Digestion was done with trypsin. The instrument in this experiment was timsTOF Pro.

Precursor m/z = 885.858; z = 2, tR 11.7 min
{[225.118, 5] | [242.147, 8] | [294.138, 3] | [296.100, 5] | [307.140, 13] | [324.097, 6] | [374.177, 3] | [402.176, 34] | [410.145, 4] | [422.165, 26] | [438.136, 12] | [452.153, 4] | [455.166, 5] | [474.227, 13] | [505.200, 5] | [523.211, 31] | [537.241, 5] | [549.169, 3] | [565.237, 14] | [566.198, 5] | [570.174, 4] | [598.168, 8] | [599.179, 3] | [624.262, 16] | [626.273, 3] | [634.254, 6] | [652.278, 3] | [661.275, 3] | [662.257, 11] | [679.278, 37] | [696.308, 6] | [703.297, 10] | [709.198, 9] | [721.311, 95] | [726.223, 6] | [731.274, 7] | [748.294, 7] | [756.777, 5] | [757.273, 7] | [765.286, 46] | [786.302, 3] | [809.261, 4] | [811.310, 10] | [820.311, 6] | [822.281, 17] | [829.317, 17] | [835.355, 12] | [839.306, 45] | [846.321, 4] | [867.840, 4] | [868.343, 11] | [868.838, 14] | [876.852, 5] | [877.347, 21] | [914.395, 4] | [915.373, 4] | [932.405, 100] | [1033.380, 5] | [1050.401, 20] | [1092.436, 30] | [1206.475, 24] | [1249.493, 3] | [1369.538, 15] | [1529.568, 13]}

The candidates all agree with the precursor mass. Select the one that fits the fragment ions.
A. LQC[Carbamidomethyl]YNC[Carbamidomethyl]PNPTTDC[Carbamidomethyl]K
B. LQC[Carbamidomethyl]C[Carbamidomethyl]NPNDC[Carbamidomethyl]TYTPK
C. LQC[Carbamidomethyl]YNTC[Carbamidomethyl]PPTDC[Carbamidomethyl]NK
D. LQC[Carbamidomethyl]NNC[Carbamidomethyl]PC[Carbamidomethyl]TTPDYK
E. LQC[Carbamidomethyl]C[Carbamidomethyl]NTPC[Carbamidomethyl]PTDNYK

Best fit: A

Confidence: confident, 99%
Peak labels:
225.12	b2-NH3
242.15	b2
307.14	y2
324.10	int(C[Carbamidomethyl]Y)
374.18	a3
402.18	b3
422.17	y3
438.14	int(C[Carbamidomethyl]YN)
452.15	int(QC[Carbamidomethyl]Y)
505.20	y4-H2O
523.21	y4
537.24	a4
565.24	b4
566.20	int(QC[Carbamidomethyl]YN)
598.17	int(C[Carbamidomethyl]YNC[Carbamidomethyl])
624.26	y5
626.27	int(PNPTTD)
661.28	b5-H2O
662.26	b5-NH3
679.28	b5
703.30	y6-H2O
721.31	y6
756.78	y12-NH3^2+
757.27	y12-NH3^2+ iso1
765.29	y12^2+
811.31	a6
820.31	y13-H2O^2+
822.28	b6-NH3
829.32	y13^2+
835.36	y7
839.31	b6
876.85	prec-H2O^2+
877.35	prec-NH3^2+
914.40	y8-H2O
915.37	y8-NH3
932.41	y8
1033.38	b8-NH3
1050.40	b8
1092.44	y9
1206.48	y10
1369.54	y11
1529.57	y12